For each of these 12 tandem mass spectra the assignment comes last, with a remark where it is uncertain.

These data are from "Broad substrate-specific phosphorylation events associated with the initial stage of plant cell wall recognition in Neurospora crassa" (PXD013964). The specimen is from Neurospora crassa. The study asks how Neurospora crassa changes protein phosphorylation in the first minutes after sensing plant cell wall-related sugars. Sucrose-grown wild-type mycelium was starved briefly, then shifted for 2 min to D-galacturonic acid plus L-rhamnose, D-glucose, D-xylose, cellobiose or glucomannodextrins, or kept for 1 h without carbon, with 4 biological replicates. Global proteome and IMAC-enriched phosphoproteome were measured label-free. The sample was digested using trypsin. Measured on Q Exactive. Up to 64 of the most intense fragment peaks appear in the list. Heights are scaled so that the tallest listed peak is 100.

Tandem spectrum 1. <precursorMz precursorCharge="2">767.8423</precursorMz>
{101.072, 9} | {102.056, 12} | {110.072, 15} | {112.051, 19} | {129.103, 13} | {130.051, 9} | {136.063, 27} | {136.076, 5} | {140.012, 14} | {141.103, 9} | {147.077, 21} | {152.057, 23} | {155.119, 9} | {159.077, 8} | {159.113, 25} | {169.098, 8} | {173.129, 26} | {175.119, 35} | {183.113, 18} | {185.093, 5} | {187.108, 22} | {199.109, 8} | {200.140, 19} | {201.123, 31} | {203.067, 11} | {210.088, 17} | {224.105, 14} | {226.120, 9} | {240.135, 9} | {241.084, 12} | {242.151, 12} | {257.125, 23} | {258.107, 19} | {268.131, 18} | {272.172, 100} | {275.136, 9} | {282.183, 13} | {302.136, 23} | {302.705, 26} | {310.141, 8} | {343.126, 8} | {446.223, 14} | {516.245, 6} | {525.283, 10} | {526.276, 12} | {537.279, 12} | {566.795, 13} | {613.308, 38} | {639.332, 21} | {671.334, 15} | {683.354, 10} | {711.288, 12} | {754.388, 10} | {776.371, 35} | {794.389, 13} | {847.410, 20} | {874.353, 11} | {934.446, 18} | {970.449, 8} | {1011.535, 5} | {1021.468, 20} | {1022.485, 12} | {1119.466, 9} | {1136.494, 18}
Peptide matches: {"EGTKS(+79.97)PPVEEEPR": "90%"}
Assignments: 102.06: a1, 159.08: a2, 175.12: y1, 272.17: y2, 934.45: y8-H2O, 1119.47: y9

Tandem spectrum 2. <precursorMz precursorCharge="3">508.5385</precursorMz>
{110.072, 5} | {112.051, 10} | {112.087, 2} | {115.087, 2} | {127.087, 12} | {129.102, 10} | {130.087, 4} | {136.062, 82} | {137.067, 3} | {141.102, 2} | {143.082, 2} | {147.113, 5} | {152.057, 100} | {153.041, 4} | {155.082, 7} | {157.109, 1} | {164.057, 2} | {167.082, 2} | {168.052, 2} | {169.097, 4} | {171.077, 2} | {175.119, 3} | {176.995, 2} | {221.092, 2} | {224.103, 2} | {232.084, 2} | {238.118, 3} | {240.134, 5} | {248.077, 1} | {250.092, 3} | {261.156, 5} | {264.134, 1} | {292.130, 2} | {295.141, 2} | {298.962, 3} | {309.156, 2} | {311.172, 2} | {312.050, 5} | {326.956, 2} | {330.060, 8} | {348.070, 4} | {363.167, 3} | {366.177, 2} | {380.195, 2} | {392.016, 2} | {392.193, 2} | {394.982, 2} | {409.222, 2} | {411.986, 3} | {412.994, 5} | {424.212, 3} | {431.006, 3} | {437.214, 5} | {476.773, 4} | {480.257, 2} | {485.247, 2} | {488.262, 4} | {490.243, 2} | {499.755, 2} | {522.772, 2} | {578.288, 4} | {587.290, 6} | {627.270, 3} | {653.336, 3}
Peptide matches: {"GPES(+79.97)PRS(+79.97)PASHGGK": "90%"}
Assignments: 110.07: immonium H, 112.09: immonium R-NH3, 127.09: a2, 129.10: y1-H2O, 130.09: y1-NH3, 147.11: y1, 155.08: b2, 261.16: y3, 485.25: y5, 488.26: y10-H3PO4²⁺, 653.34: y7

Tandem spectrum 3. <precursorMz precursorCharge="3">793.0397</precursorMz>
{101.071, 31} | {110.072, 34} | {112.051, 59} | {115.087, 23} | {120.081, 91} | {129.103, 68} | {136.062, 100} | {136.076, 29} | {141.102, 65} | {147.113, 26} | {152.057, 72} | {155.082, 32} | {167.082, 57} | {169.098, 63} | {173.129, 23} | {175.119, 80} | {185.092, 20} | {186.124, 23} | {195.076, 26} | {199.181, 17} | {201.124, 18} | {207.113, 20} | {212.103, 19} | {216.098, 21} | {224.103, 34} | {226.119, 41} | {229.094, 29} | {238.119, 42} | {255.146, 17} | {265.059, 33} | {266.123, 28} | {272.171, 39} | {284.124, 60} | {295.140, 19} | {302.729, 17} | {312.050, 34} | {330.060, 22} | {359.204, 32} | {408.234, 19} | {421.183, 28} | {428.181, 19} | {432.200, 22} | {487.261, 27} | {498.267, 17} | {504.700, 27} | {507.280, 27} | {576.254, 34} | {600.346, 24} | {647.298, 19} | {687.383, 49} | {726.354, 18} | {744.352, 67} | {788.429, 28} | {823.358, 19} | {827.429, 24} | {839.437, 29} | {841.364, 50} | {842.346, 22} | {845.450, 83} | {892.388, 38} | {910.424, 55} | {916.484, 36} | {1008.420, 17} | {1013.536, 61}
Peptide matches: {"KSPSQESLPADS(+79.97)GPAGTSLQSPR": "45%", "KS(+79.97)PSQESLPADSGPAGTSLQSPR": "25%", "KSPSQES(+79.97)LPADSGPAGTSLQSPR": "15%", "KSPS(+79.97)QESLPADSGPAGTSLQSPR": "10%"}
The fragments leave the site open.
Assignments, taking the likeliest candidate: 101.07: immonium Q, 175.12: y1, 226.12: int. GPA, 255.15: y2-NH3, 272.17: y2, 284.12: int. PAD, 359.20: y3, 487.26: y4, 498.27: y10-H2O²⁺, 600.35: y5, 687.38: y6, 744.35: b7, 788.43: y7, 827.43: y8-H2O, 839.44: b8-H2O, 845.45: y8, 916.48: y9, 1013.54: y10

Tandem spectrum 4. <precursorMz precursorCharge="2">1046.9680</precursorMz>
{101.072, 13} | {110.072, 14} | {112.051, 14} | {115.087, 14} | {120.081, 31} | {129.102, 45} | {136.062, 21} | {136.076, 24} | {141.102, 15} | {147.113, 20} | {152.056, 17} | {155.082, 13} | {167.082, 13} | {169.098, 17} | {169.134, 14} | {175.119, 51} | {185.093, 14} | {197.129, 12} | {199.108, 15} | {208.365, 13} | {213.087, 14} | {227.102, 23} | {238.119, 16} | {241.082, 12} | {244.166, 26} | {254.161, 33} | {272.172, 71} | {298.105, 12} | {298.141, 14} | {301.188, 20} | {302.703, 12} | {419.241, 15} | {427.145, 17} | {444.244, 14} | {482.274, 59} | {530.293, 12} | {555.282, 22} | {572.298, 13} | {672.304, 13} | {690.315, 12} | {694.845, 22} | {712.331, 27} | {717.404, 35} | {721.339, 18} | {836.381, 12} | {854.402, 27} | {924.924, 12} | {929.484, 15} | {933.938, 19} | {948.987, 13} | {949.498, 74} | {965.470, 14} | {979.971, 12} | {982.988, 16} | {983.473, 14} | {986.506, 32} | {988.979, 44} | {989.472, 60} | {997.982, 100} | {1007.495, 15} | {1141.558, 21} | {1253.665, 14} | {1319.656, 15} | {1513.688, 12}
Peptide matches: {"RPLDESSS(+79.97)PSRNDQPEAK": "55%", "RPLDES(+79.97)SSPSRNDQPEAK": "20%", "RPLDESS(+79.97)SPSRNDQPEAK": "15%"}
The fragments leave the site open.
Assignments, taking the likeliest candidate: 101.07: immonium Q, 129.10: y1-H2O, 147.11: y1, 254.16: b2, 298.14: int. PEA, 444.24: y4, 482.27: b4, 555.28: y5-NH3, 572.30: y5, 712.33: b13-H3PO4²⁺, 854.40: b8-H3PO4, 924.92: b17-H3PO4²⁺, 997.98: p-H3PO4²⁺, 1141.56: y10, 1513.69: y14-H3PO4

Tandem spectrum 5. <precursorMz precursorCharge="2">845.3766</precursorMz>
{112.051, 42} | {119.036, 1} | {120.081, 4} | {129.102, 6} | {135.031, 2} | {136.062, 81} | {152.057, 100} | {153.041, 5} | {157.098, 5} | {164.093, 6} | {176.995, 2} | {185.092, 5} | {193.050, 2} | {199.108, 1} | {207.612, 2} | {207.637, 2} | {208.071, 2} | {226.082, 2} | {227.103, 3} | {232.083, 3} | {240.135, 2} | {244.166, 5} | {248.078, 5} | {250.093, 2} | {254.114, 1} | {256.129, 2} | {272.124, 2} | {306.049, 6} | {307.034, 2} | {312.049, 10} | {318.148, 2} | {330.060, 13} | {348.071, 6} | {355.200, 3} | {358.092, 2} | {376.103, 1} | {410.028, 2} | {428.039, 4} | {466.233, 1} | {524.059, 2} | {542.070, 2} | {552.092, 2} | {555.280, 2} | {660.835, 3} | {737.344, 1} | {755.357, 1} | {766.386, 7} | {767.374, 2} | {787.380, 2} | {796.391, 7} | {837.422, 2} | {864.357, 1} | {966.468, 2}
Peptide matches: {"SPSPEKEAPGNGGAS(+79.97)PK": "90%"}
Assignments: 129.10: y1-H2O, 157.10: a2, 185.09: b2, 244.17: y2, 254.11: b3-H2O, 272.12: b3, 660.84: y14-H3PO4²⁺, 737.34: b7-H2O, 755.36: b7, 766.39: y9-H3PO4, 796.39: p-H3PO4²⁺, 837.42: y10-H3PO4, 864.36: y9, 966.47: y11-H3PO4

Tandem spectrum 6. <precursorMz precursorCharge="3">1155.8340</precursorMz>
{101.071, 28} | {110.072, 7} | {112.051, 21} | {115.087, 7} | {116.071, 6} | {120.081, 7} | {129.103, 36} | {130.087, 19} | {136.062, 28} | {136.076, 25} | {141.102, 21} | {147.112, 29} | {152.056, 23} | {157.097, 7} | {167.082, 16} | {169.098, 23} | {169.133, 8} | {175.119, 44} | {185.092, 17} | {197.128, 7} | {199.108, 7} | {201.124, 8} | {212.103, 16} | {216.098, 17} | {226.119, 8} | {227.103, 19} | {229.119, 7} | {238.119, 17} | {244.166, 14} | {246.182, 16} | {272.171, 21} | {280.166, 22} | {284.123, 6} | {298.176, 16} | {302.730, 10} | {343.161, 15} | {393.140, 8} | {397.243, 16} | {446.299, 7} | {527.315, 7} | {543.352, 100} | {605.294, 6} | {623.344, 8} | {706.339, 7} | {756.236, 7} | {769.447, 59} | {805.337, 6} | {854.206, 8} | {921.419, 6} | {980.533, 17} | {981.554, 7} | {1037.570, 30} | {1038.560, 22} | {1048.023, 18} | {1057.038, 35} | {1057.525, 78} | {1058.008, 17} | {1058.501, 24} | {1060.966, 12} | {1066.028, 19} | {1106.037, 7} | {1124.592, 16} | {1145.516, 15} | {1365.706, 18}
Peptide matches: {"TSQYNDLVGTPAPS(+79.97)DDEDDGPSSGPNPEPSLVK": "45%", "TSQYNDLVGT(+79.97)PAPSDDEDDGPSSGPNPEPSLVK": "35%"}
The fragments leave the site open.
Assignments, taking the likeliest candidate: 101.07: immonium Q, 129.10: y1-H2O, 130.09: y1-NH3, 136.08: immonium Y, 147.11: y1, 246.18: y2, 280.17: int. PSL-H2O, 298.18: int. PSL, 343.16: int. NDL, 393.14: int. YND, 397.24: int. PSLV, 446.30: y4, 543.35: y5, 623.34: int. PEPSLV, 769.45: y7, 805.34: b7-NH3, 921.42: b8, 980.53: y9, 1037.57: y10, 1060.97: y21-H3PO4²⁺, 1124.59: y11, 1365.71: y14

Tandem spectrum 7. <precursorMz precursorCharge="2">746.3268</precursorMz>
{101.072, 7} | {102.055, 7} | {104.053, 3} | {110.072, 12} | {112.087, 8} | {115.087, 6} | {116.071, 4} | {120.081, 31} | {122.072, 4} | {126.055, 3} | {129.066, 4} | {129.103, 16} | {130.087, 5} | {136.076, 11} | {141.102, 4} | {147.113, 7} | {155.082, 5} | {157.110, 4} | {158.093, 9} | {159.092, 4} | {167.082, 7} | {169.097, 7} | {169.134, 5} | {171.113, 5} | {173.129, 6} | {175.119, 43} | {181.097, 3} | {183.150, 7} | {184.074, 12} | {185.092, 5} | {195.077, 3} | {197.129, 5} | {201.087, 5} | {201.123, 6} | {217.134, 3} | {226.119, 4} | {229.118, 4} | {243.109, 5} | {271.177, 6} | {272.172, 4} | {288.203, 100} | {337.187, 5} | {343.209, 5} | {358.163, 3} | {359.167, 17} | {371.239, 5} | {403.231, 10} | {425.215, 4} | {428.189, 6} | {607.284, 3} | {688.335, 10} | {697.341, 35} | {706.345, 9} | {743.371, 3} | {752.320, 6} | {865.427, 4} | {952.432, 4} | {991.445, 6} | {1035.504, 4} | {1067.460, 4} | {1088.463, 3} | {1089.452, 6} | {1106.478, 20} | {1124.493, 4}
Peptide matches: {"RSDS(+79.97)TSFLDDLR": "75%", "RSDST(+79.97)SFLDDLR": "15%", "RSDSTS(+79.97)FLDDLR": "10%"}
The fragments leave the site open.
Assignments, taking the likeliest candidate: 112.09: immonium R-NH3, 120.08: immonium F, 157.11: y1-H2O, 158.09: y1-NH3, 175.12: y1, 201.12: int. LD-CO, 229.12: int. LD, 271.18: y2-NH3, 288.20: y2, 359.17: b3, 403.23: y3, 428.19: b4-H3PO4, 697.34: p-H3PO4²⁺, 991.45: b9-H3PO4, 1035.50: y9-H3PO4, 1106.48: b10-H3PO4

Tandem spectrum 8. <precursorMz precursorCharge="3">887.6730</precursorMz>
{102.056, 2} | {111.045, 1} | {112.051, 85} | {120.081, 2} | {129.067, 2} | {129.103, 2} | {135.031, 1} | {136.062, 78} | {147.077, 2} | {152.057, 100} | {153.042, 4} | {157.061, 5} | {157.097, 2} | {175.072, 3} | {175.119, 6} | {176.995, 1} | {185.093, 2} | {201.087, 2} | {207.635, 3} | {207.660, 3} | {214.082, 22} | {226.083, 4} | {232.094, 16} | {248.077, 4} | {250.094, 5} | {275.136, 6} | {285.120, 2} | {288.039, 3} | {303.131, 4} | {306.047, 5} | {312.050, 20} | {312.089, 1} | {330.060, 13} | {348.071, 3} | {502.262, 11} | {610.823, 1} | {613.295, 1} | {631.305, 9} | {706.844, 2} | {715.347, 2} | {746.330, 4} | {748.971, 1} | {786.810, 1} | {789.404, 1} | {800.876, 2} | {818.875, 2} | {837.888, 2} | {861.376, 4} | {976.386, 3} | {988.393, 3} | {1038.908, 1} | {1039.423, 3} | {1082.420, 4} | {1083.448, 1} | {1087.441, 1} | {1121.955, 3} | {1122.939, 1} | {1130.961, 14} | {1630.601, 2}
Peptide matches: {"SSGAPSTASRDENES(+79.97)EDDDEPTER": "65%", "SSGAPSTAS(+79.97)RDENESEDDDEPTER": "20%"}
The fragments leave the site open.
Assignments, taking the likeliest candidate: 102.06: immonium E, 147.08: a2, 157.06: b2-H2O, 175.07: b2, 175.12: y1, 214.08: b3-H2O, 232.09: b3, 275.14: a4, 285.12: b4-H2O, 303.13: b4, 502.26: y4, 613.30: y5-H2O, 631.31: y5, 746.33: b9, 976.39: y8, 988.39: y17-H3PO4²⁺, 1038.91: y18-H3PO4²⁺, 1082.42: y19-H3PO4²⁺, 1130.96: y20-H3PO4²⁺

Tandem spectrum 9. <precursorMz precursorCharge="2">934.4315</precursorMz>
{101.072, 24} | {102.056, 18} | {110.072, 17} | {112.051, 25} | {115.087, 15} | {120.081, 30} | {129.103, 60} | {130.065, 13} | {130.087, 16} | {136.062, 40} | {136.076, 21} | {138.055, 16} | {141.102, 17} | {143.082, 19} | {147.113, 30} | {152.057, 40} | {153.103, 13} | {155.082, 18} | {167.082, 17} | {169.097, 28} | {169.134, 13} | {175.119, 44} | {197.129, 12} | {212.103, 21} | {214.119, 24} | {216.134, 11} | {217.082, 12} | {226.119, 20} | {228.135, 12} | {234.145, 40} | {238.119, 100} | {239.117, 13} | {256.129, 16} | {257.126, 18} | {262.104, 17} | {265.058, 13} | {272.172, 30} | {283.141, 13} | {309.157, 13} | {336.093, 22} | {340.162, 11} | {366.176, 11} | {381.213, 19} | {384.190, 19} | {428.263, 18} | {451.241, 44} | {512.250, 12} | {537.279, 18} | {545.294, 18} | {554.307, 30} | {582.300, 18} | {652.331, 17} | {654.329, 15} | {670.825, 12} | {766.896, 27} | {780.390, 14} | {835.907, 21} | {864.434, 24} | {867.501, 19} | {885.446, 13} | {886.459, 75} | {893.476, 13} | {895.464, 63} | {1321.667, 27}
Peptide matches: {"S(+79.97)PAPGTQQQIQAEAFSK": "99%"}
Assignments: 101.07: immonium Q, 102.06: immonium E, 120.08: immonium F, 129.10: y1-H2O, 130.09: y1-NH3, 147.11: y1, 167.08: b2-H3PO4, 216.13: y2-H2O, 226.12: int. APG, 234.15: y2, 238.12: b3-H3PO4, 256.13: int. PGT, 265.06: b2, 336.09: b3, 381.21: y3, 384.19: int. PGTQ, 512.25: int. PGTQQ, 652.33: y6, 766.90: y14²⁺, 780.39: y7, 885.45: p-H3PO4²⁺, 893.48: y8

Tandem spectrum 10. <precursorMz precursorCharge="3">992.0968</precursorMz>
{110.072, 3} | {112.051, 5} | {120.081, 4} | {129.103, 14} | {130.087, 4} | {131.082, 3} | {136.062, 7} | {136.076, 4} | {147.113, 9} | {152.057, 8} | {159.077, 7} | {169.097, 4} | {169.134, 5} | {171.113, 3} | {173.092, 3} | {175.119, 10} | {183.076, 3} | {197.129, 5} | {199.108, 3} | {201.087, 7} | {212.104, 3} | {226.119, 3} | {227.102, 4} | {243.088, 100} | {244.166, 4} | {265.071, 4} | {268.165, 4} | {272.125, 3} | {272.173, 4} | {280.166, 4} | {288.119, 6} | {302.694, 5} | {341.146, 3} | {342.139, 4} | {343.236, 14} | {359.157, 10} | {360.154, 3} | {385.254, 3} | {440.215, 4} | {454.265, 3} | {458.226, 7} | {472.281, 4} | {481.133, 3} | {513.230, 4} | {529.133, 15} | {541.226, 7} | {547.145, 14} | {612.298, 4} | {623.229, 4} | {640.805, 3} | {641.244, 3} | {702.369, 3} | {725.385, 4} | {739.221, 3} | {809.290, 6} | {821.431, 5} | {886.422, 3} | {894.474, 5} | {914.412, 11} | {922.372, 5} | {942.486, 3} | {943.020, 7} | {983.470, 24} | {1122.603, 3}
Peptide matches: {"SAEAVIT(+79.97)AIPTSDEEGEIPS(+79.97)DTEEPVK": "55%", "SAEAVITAIPTS(+79.97)DEEGEIPS(+79.97)DTEEPVK": "20%", "SAEAVITAIPT(+79.97)SDEEGEIPS(+79.97)DTEEPVK": "10%"}
The fragments leave the site open.
Assignments, taking the likeliest candidate: 129.10: y1-H2O, 130.09: y1-NH3, 131.08: a2, 147.11: y1, 159.08: b2, 272.13: int. AEA, 288.12: b3, 341.15: b4-H2O, 343.24: y3, 359.16: b4, 440.22: b5-H2O, 454.27: y4-H2O, 458.23: b5, 472.28: y4, 481.13: int. PS(+79.97)DT, 541.23: y9²⁺, 702.37: y6, 725.39: b8-H3PO4, 739.22: int. PS(+79.97)DTEE, 886.42: y8-H3PO4, 983.47: y9-H3PO4

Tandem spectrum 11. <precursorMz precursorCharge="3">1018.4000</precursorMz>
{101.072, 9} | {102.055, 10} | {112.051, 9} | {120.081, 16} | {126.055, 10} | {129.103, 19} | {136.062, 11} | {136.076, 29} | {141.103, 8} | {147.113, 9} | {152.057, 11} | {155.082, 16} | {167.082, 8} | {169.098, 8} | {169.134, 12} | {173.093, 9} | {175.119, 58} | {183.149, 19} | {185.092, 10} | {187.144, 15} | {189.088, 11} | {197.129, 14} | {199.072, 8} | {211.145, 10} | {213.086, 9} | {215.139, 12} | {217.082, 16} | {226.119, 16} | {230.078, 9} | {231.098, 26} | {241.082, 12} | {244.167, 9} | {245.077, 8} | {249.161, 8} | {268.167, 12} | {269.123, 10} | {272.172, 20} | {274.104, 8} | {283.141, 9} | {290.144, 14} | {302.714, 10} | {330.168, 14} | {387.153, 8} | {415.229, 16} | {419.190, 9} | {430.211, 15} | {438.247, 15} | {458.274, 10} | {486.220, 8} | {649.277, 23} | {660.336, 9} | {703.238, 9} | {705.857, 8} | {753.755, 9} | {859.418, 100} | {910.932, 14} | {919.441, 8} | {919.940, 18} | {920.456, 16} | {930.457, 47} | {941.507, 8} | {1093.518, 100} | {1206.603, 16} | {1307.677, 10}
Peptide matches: {"SEGSTEES(+79.97)EDDEDGGAATIYAPITEEDR": "35%", "SEGS(+79.97)TEESEDDEDGGAATIYAPITEEDR": "25%", "SEGST(+79.97)EESEDDEDGGAATIYAPITEEDR": "25%"}
The fragments leave the site open.
Assignments, taking the likeliest candidate: 102.06: immonium E, 136.08: immonium Y, 141.10: int. AP-CO, 155.08: int. AT-H2O, 169.10: int. AP, 173.09: int. AT, 175.12: y1, 183.15: int. PI-CO, 187.14: int. TI-CO, 189.09: a2, 197.13: int. TI-H2O, 199.07: b2-H2O, 211.15: int. PI, 213.09: int. TE-H2O, 215.14: int. TI, 217.08: b2, 230.08: int. DGG, 231.10: int. TE, 245.08: int. ED, 274.10: b3, 290.14: y2, 419.19: y3, 430.21: y7²⁺, 649.28: y5, 859.42: y7, 930.46: y8, 1093.52: y9, 1206.60: y10

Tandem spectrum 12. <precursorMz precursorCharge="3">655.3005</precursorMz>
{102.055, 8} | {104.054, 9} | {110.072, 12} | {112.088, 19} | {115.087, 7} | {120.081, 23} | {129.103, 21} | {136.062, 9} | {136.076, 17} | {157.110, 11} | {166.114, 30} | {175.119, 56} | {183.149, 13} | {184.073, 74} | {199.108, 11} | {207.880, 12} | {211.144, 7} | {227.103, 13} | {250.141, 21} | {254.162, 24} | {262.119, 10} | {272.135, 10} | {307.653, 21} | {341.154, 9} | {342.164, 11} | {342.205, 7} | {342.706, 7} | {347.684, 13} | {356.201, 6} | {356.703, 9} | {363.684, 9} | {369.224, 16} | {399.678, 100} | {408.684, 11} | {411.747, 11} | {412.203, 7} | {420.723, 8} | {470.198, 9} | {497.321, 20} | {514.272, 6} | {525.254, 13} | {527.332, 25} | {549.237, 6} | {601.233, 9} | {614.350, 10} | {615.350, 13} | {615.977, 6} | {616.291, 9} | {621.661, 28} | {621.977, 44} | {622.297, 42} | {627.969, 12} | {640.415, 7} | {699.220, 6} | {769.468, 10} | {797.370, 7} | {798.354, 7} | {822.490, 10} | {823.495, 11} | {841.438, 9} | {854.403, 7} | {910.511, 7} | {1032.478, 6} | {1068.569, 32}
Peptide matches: {"RRADDS(+79.97)DPSDELPLAAR": "99%"}
Assignments: 102.06: immonium E, 112.09: immonium R-NH3, 157.11: b2²⁺, 175.12: y1, 250.14: b4²⁺, 307.65: b5²⁺, 342.16: b6-H3PO4²⁺, 399.68: b7-H3PO4²⁺, 527.33: y5, 549.24: b10-H3PO4²⁺, 640.42: y6, 798.35: b7-H3PO4, 1068.57: y10